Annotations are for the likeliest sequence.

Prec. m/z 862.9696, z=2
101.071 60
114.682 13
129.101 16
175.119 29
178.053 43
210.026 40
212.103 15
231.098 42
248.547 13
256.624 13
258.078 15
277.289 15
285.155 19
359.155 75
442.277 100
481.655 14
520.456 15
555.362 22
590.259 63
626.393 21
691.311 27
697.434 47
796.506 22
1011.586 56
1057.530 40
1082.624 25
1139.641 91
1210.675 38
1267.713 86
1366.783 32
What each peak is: y1 (175.119); y4 (442.277); y5 (555.362); y6 (626.393); y7 (697.434); y8 (796.506); y10 (1011.586); y11 (1082.624); y12 (1139.641); y13 (1210.675); y14 (1267.713); y15 (1366.783); b2 (231.098); b3 (359.155); int. QVG (285.155); Q immonium (101.071)
Assignment: TEQVGAGASQVAALPAVR, 0.99
Precursor mass error: +1.7 ppm | Matched intensity: 69% | Backbone bonds with an ion: 13 of 17 | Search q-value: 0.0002 | Residues the ladder does not order: T1-E2, S9-Q10, P15-V17

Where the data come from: Protein digestion was performed with trypsin. Instrument = Orbitrap Fusion. Fragment peaks have been charge-reduced to 1+ wherever their charge could be determined.